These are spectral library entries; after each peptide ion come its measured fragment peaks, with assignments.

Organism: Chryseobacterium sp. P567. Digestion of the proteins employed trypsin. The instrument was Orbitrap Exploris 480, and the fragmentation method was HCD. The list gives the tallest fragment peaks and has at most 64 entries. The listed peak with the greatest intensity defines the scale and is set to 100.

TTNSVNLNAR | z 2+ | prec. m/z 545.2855
112.076 10
112.087 2 immonium R-NH3
141.066 5
157.061 3
157.097 21
158.092 5 y_1-NH3
159.076 6
159.113 4
174.087 7
175.108 52 a_2
175.119 17 y_1
184.072 5
185.092 16 b_2-H2O
200.139 3 int(NL-CO)
202.078 17
203.103 26 b_2
216.098 7 int(TN)
228.134 7 int(NL)
229.130 2 y_2-NH3
230.170 18
246.156 7 y_2
255.109 4
255.145 2
256.129 4
283.140 5 int(NSV-H2O)
285.119 5 int(TNS-H2O)
299.134 5 b_3-H2O
301.150 7 int(NSV)
303.129 3 int(TNS)
317.147 3 b_3
326.146 3
339.167 3
342.178 2 int(NLN)
343.172 8 y_3-NH3
357.177 3
360.199 16 y_3
368.155 3
386.168 8 b_4-H2O
396.188 3
404.177 4 b_4
412.723 3
413.215 2 int(NLNA)
456.257 3 y_4-NH3
473.283 21 y_4
474.240 10
517.353 18
528.277 3
553.273 3
570.299 12 y_5-NH3
587.326 89 y_5
598.295 6
686.394 44 y_6
755.417 4 y_7-H2O
773.425 58 y_7
783.409 8
869.457 7 y_8-H2O
870.441 22 y_8-NH3
887.468 100 y_8
898.440 2
953.482 2
955.460 2
971.490 4 y_9-NH3
988.515 5 y_9
999.482 5
Reliability: almost certain, 99%

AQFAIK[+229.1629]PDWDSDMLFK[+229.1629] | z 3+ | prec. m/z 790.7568
110.071 13
120.081 42 immonium F
136.076 27
159.092 12 immonium W
166.050 10
183.076 26 b_2-NH3
200.103 68 b_2
202.077 72
213.087 9
230.170 100 cleaved tag
249.052 10
342.144 10
347.171 23 b_3
376.275 68 y_1
386.260 18
418.208 11 b_4
441.213 7
446.224 7
463.307 30
471.349 10
473.329 7
475.341 8
492.262 8
496.239 7
514.191 8 int(PDWD)
523.343 63 y_2
542.385 18 int(AIK[+229.1629])
576.391 25
636.429 21 y_3
661.460 7
664.314 10
677.387 10
683.471 14
689.454 31 int(FAIK[+229.1629])
704.453 11
716.252 10 int(PDWDSD)
721.333 15
763.435 13
767.467 16 y_4
834.418 16
888.553 13 b_6
891.441 10
920.492 8 y_11²⁺
920.987 21
934.483 10
962.477 11
969.528 18 y_6
977.525 11
982.539 9
1012.551 8 y_13²⁺
1013.052 12 y_13²⁺ isotope
1040.491 8
1041.529 7
1047.561 8
1073.507 8
1076.515 17
1084.553 9 y_7
1086.083 9 y_14²⁺
1086.586 18 y_14²⁺ isotope
1109.603 7
1110.601 8
1140.600 8
1270.631 10 y_8
1482.713 18 y_10
Reliability: almost certain, 99%